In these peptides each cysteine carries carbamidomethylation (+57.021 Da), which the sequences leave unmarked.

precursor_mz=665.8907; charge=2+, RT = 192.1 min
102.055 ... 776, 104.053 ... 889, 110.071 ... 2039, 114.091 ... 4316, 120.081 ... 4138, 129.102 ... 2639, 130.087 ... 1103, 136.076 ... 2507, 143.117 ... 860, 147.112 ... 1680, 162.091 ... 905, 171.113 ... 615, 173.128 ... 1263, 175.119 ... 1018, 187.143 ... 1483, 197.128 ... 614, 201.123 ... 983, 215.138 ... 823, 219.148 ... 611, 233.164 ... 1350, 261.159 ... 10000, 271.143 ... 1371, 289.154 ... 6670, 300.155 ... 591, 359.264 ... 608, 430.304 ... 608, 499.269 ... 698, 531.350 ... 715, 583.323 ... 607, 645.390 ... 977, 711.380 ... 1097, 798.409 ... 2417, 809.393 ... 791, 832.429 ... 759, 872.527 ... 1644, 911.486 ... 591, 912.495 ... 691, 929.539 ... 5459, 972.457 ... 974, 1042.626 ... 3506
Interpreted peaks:
* 147.112 = y1+
* 359.264 = y3+
* 430.304 = y4+
* 531.350 = y5+
* 645.390 = y6+
* 872.527 = y8+
* 929.539 = y9+
* 1042.626 = y10+
* 289.154 = b2+
* 129.102 = y1-H2O+
* 130.087 = y1-NH3+
* 271.143 = b2-H2O+
* 114.091 = a1+
* 261.159 = a2+
* 143.117 = internal-IG-CO
* 171.113 = internal-IG
* 120.081 = F immonium
Assignment: [+42.0106]-VFIGNLNTALVK
ID confidence: strong
Modified residues: acetylation on the N-terminus | Molecular formula: C62H103N15O17 | Intensity explained: 66%

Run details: The sample originates from Homo sapiens. Conditions of this sample: strain: OVISE; material: cultured cells; genotype: ARID1A mutant with tet-inducible wild-type ARID1A; treatment: doxycycline (ARID1A induction); dose: 1 µg/ml; time: 96 h; medium: RPMI 1640 with 10% fetal calf serum. Proteolysis was carried out with trypsin. The method of fragmentation was HCD.